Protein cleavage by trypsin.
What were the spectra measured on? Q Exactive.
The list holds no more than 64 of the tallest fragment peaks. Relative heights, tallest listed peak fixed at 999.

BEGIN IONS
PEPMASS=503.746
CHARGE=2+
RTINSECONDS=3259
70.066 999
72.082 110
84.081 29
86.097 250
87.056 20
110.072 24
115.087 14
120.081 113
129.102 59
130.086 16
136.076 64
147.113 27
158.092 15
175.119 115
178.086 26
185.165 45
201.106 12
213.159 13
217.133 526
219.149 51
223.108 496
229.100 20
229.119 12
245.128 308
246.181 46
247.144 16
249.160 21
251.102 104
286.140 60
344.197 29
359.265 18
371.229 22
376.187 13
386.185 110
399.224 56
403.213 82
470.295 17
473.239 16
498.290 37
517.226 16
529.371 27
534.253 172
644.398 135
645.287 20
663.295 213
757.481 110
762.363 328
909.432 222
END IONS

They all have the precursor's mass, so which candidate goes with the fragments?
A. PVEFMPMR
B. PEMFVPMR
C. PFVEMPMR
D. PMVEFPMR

C, sequence PFVEMPMR. In terms of matched b and y ions, the counts are 5 for A, 3 for B, 9 for C and 4 for D.

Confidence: 99%
Peaks accounted for: 70.066 P immonium; 72.082 V immonium; 120.081 F immonium; 158.092 y1-NH3; 175.119 y1; 201.106 int(MP-CO); 217.133 a2; 219.149 int(FV-CO); 229.100 int(MP); 229.119 int(VE); 245.128 b2; 247.144 int(FV); 344.197 b3; 376.187 int(FVE); 386.185 y3-NH3; 403.213 y3; 473.239 b4; 517.226 y4-NH3; 534.253 y4; 645.287 y5-H2O; 663.295 y5; 762.363 y6; 909.432 y7